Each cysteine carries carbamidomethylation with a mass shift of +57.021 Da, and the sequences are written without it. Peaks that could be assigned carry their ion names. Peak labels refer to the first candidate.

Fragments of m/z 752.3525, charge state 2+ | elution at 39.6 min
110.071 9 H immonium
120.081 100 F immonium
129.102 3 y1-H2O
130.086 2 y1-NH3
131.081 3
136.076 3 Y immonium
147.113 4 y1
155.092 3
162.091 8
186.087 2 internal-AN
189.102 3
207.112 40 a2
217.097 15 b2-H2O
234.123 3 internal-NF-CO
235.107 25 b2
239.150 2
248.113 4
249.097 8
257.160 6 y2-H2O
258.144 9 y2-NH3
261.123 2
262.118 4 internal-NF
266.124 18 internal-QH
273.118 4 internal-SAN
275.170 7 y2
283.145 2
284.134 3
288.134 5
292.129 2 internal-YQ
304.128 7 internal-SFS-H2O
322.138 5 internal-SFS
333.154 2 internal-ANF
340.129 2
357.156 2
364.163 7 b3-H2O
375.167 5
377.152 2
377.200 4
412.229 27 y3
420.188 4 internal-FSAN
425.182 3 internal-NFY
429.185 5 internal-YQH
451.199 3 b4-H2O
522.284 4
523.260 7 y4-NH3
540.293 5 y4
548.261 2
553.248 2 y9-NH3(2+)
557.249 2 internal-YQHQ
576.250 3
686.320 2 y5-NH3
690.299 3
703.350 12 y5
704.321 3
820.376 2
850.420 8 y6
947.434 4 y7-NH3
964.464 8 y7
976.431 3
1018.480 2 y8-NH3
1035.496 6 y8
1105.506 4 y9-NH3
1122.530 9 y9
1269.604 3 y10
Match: FSFSANFYQHQK [very high]
Modified residues: none | Bond coverage: 10 of 11 | Measured neutral mass: 1502.690 Da | Order taken from the database: F1-S2

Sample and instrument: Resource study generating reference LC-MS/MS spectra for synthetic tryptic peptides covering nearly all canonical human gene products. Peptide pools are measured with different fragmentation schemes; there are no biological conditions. Sample conditions: run type: standard. Ion dissociation was performed by HCD. Material: synthetic peptides.